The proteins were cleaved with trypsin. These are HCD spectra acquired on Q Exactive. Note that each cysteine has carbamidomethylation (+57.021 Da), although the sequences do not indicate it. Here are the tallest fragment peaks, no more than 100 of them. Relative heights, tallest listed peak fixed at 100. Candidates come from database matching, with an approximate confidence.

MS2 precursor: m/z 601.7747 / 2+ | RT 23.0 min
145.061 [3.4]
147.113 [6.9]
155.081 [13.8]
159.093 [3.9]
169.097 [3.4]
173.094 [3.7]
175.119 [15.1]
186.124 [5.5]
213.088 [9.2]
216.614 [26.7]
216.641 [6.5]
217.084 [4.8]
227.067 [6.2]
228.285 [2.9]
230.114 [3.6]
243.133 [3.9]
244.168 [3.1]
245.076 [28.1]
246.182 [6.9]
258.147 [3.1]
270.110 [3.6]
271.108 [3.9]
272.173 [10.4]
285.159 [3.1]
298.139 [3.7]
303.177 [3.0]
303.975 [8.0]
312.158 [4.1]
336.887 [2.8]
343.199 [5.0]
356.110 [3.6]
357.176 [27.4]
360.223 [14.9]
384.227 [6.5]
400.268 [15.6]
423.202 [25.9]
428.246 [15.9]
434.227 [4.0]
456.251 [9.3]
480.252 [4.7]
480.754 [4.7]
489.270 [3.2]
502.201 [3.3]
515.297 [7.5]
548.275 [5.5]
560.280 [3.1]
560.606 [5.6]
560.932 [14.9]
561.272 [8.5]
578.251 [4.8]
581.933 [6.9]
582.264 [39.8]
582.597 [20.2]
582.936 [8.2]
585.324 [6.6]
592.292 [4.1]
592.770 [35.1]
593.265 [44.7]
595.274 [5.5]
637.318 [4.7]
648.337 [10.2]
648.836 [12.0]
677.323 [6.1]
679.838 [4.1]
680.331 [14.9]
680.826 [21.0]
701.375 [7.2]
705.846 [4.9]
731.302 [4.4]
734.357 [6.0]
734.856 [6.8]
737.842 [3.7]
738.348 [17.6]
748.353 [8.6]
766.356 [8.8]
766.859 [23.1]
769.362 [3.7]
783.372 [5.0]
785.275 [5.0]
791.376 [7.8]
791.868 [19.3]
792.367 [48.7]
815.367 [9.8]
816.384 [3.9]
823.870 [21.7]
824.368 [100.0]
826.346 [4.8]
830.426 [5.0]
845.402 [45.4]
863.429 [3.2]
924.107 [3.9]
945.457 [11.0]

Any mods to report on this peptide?
Nope.

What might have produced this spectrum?
- QEDEWDKPR (very high, 99%)

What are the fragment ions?
175.119 [y1], 272.173 [y2], 400.268 [y3], 515.297 [y4], 258.147 [y4(2+)], 701.375 [y5], 830.426 [y6], 945.457 [y7], 356.110 [b3-NH3], 785.275 [b6-H2O], 230.114 [a2], 592.770 [prec-H2O(2+)], 593.265 [prec-NH3(2+)], 159.093 [imm(W)]

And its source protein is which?
Prolyl 4-hydroxylase subunit alpha-1 (P4HA1, Q1RMU3), residues 328 to 336.